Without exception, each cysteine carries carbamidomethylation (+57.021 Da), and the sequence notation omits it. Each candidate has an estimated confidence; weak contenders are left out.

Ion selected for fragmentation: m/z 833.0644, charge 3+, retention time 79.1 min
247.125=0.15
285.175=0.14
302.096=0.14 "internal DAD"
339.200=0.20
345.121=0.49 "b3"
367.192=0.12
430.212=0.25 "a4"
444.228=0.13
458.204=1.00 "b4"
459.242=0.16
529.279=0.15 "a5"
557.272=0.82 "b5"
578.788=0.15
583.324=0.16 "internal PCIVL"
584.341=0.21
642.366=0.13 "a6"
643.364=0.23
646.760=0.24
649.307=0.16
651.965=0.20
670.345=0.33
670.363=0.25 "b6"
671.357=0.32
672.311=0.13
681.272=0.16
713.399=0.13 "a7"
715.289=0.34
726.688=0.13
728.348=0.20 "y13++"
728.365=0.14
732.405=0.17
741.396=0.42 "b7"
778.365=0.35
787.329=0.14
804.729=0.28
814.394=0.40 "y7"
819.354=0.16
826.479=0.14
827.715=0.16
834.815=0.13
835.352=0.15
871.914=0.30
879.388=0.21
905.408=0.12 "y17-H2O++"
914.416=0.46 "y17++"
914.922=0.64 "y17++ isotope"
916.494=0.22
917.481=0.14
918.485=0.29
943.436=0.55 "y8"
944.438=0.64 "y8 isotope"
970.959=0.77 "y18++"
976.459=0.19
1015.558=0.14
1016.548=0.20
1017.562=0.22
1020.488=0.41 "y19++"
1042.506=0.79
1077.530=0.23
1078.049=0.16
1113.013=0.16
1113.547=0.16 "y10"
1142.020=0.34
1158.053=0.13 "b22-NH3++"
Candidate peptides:
- SPCIVLADADLDNAVEFAHHGVF (0.90)
Chemical formula: C111H165N29O35S | Precursor error: -1.2 ppm | Bond coverage: 9 of 22 | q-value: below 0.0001 | Precursor neutral mass: 2496.171 Da | Residues whose order the peaks leave open: S1-C3, D8-D10, L11-N13, A14-V15, F17-F23

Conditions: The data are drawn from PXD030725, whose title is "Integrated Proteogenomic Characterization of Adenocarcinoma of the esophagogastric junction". In terms of species, the sample is from Homo sapiens. Conditions of this sample: material: esophagogastric junction tissue. Digestion of the proteins employed trypsin. Instrument for these spectra: autoflex.